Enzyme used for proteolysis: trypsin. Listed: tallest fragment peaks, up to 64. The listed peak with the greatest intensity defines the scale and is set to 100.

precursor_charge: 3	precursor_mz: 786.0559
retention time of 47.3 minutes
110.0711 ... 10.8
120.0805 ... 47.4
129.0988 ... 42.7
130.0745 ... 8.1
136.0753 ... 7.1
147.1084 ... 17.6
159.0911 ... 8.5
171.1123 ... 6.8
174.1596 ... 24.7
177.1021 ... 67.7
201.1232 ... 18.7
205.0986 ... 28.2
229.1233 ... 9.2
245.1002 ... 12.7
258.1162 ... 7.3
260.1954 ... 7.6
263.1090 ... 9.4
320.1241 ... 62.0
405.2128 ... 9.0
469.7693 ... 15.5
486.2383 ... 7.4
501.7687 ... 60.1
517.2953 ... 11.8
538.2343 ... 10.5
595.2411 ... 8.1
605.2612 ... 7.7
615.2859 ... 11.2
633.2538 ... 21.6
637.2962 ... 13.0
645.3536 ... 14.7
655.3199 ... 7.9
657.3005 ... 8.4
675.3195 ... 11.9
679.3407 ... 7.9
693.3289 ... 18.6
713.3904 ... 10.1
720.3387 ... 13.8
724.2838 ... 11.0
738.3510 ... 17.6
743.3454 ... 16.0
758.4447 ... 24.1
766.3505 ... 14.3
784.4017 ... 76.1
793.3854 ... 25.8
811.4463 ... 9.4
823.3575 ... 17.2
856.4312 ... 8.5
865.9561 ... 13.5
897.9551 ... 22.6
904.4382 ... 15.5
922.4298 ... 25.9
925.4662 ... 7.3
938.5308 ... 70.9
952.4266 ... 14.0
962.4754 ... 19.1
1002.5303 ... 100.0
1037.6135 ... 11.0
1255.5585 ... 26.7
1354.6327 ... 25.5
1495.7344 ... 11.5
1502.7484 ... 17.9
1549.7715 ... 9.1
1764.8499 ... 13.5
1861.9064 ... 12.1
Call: GFDIEGVEGHDVVPM[Oxidation]LQEQIK
P(correct): 0.99
Precursor error: +1.8 ppm
Intensity explained: 49%
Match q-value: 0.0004
Measured neutral mass: 2355.146 Da
Stretches of unproven order: G1-F2, G6-V12, P14-M15, E18-Q19, I20-K21
Peak identities: 110.0711 (H immonium), 120.0805 (F immonium), 177.1021 (a2), 205.0986 (b2), 260.1954 (y2), 320.1241 (b3), 469.7693 (y8-CH4SO++), 486.2383 (internal PM[Oxidation]LQ), 501.7687 (y8++), 517.2953 (y4), 645.3536 (y5), 758.4447 (y6), 865.9561 (y16-CH4SO++), 897.9551 (y16++), 938.5308 (y8-CH4SO), 962.4754 (y17++), 1002.5303 (y8), 1255.5585 (b12), 1354.6327 (b13)